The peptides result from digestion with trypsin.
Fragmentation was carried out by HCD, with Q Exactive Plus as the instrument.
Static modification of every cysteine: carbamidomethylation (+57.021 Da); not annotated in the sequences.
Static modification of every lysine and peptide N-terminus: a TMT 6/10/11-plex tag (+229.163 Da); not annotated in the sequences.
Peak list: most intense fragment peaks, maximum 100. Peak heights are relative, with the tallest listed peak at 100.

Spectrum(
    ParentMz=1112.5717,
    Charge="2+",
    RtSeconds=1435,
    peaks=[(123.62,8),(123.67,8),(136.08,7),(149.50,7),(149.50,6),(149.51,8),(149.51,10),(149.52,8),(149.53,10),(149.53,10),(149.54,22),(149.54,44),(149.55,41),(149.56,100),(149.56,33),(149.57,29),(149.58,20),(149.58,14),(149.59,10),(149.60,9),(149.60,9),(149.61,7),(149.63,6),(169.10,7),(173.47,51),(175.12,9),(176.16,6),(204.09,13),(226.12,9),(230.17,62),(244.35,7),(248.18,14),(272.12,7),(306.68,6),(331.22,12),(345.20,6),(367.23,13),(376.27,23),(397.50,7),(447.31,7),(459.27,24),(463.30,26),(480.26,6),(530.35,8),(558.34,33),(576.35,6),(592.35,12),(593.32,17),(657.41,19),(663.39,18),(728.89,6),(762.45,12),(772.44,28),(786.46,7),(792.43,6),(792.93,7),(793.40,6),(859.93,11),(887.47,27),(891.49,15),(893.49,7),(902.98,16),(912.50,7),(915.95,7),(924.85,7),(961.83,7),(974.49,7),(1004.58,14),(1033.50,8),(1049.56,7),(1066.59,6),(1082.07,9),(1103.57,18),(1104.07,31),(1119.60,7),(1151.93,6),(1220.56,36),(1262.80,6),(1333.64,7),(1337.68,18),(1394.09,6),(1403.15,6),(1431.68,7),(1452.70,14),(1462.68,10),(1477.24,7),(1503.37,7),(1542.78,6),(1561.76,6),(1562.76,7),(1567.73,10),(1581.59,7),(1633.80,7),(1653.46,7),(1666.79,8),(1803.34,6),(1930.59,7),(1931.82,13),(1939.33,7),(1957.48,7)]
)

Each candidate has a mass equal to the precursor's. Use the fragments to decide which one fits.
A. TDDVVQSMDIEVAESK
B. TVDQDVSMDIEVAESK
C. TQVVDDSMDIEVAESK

C, namely TQVVDDSMDIEVAESK. The b and y ions that match come to 16 for A, 16 for B and 23 for C.

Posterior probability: 99%
Identified fragments: y1 = 376.27 | y2 = 463.30 | y3 = 592.35 | y4 = 663.39 | y5 = 762.45 | y6 = 891.49 | y7 = 1004.58 | y8 = 1119.60 | y10 = 1337.68 | y11 = 1452.70 | y12 = 1567.73 | y13 = 1666.79 | b1 = 331.22 | b2 = 459.27 | b3 = 558.34 | b4 = 657.41 | b5 = 772.44 | b6 = 887.47 | b7 = 974.49 | b9 = 1220.56 | b10 = 1333.64 | b11 = 1462.68 | b12 = 1561.76 | a3 = 530.35 | precursor-H2O^2 = 1103.57 | intact tag = 230.17 | precursor-H2O^2 isotope = 1104.07 | b12 isotope = 1562.76